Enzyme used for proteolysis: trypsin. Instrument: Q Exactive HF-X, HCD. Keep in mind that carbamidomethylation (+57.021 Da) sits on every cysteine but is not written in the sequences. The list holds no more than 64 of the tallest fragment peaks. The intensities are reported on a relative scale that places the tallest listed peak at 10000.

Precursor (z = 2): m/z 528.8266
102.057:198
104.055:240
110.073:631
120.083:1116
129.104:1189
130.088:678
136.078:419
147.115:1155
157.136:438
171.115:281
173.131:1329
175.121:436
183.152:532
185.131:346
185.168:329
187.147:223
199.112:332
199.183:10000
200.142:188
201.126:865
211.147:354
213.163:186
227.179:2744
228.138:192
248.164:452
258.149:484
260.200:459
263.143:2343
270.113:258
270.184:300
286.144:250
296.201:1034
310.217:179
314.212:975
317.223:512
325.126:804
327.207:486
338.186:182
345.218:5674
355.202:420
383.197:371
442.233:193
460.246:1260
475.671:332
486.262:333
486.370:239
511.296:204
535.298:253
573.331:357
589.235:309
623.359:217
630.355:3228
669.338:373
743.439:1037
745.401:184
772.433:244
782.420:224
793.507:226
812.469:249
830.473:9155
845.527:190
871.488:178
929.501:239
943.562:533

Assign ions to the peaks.
a2 (199.183), y8 (830.473), y3 (345.218), y6 (630.355), b2 (227.179), int. IS-CO (173.131), y4 (460.246), y1-H2O (129.104), y1 (147.115), y7 (743.439), b3-H2O (296.201), b3 (314.212), int. IS (201.126), y1-NH3 (130.088), y9 (943.562), y3-H2O (327.207), int. SLG (258.149), y2 (248.164), int. GIDP (383.197), y5 (573.331), int. PT (199.112), int. LG (171.115), int. GID (286.144), y8-H2O (812.469), y4-H2O (442.233)

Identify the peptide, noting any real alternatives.
LISLGIDPTK
Match confidence: 99%